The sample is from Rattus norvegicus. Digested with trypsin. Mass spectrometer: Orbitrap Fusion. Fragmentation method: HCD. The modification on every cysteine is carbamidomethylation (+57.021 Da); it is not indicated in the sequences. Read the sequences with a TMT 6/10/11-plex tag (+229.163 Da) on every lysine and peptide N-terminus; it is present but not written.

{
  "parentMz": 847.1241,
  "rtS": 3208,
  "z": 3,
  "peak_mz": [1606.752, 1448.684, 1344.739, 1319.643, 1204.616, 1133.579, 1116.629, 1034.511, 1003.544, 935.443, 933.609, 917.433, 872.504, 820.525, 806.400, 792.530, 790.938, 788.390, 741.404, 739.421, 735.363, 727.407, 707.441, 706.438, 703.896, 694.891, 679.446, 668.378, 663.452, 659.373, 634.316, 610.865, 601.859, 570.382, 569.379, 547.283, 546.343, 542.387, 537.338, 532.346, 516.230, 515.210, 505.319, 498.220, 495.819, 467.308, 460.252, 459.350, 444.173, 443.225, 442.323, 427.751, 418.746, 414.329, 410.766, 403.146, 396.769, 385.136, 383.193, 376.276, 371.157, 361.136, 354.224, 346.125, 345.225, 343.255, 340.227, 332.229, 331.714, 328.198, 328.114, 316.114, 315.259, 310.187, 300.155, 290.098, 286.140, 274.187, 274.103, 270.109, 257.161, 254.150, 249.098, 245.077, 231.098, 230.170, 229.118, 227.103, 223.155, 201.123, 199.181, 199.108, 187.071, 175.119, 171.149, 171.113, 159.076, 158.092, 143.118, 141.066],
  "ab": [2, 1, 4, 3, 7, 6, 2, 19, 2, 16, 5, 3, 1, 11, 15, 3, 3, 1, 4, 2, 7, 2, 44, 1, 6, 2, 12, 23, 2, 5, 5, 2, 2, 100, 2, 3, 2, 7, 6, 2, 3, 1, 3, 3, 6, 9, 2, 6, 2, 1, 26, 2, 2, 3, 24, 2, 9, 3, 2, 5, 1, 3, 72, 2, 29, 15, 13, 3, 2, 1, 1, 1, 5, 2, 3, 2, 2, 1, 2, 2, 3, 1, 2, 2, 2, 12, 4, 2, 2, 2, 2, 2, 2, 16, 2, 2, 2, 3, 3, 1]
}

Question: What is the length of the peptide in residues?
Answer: A total of 22 residues.

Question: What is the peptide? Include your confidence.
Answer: LVQHILGTEDAVVEATSSDAVR 99%

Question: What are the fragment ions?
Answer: b3 at 570.38; b4++ at 354.22; b4 at 707.44; y3 at 345.23; b2 at 442.32; b5++ at 410.77; b10++ at 668.38; y10 at 1034.51; y1 at 175.12; y9 at 935.44; y8 at 806.40; b1 at 343.26; a4 at 679.45; cleaved tag at 230.17; b5 at 820.53; b6++ at 467.31; a3 at 542.39; y12 at 1204.62; y7 at 735.36; b11++ at 703.90; y11 at 1133.58; b7++ at 495.82; b8-H2O++ at 537.34; y6 at 634.32; a1 at 315.26; b10-H2O++ at 659.37; b6 at 933.61; int(VE) at 229.12; y1-NH3 at 158.09; y9-H2O at 917.43; a2 at 414.33; y13 at 1319.64; int(SSDA) at 361.14; a5 at 792.53; y2-NH3 at 257.16; int(LG-CO) at 143.12; y5 at 547.28; int(VEA) at 300.16; b9-H2O++ at 601.86; int(GT) at 159.08; int(GTED) at 403.15; int(VE-CO) at 201.12; int(SDA) at 274.10; int(TE) at 231.10; int(TED) at 346.13; int(LG) at 171.11; y4 at 460.25; y16 at 1606.75; int(ED) at 245.08; b11-H2O++ at 694.89; int(DAV) at 286.14; b8++ at 546.34; int(SSD) at 290.10; int(DA) at 187.07; b9++ at 610.87; y2 at 274.19; int(EDA) at 316.11; int(TED-H2O) at 328.11; y3-NH3 at 328.20; y4-NH3 at 443.23; y14 at 1448.68; int(GT-H2O) at 141.07; y8-H2O at 788.39